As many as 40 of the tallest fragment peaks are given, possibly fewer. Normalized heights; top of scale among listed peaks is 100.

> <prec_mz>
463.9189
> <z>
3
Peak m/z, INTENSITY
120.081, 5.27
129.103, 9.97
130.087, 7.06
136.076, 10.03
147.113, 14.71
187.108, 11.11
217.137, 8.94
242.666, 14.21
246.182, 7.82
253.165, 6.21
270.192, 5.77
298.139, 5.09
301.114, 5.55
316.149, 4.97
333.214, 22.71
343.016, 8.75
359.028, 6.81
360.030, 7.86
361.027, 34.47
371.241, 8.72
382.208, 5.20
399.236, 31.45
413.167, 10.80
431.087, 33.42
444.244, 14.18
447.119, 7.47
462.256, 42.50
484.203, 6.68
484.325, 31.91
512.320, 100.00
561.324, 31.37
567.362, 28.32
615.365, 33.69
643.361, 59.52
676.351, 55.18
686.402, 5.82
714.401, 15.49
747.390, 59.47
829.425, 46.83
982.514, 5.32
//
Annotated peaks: {"147.113": "y1 +K", "246.182": "y2 +V", "333.214": "y3 +S", "462.256": "y4 +E", "561.324": "y5 +V", "676.351": "y6 +D", "747.390": "y7 +A", "270.192": "b2 +LR", "399.236": "b3 +E", "512.320": "b4 +L", "643.361": "b5 +M", "714.401": "b6 +A", "829.425": "b7 +D", "129.103": "y1-18", "130.087": "y1-17", "444.244": "y4-18", "253.165": "b2-17", "382.208": "b3-17", "371.241": "a3", "484.325": "a4", "615.365": "a5", "686.402": "a6", "187.108": "SV internal", "298.139": "VES-18 internal", "316.149": "VES internal"}
Possible sequences: {"LRELMADVESVK": "99%"}
Mods: none
Formula: C59H104N16O20S
Calculated mass: 1388.7334 Da
Precursor mass error: +1.1 ppm
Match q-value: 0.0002
Protein: Programmed cell death 6-interacting protein (LOC113493341, A0A7E5VFQ6)
Position in protein: 569-580
Measured neutral mass: 1388.735 Da
Order taken from the database: L1-R2

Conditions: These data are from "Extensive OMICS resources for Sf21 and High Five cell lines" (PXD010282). Organisms in this study: Spodoptera frugiperda and Trichoplusia ni. Sample conditions: strain: High Five; material: cells; extract: tryptic peptides, high pH reversed-phase prefractionated; method: MaxQuant Andromeda peak list, HCD FTMS. The sample was digested using trypsin. Where isotope peaks gave a fragment's charge, it was converted to its singly charged m/z.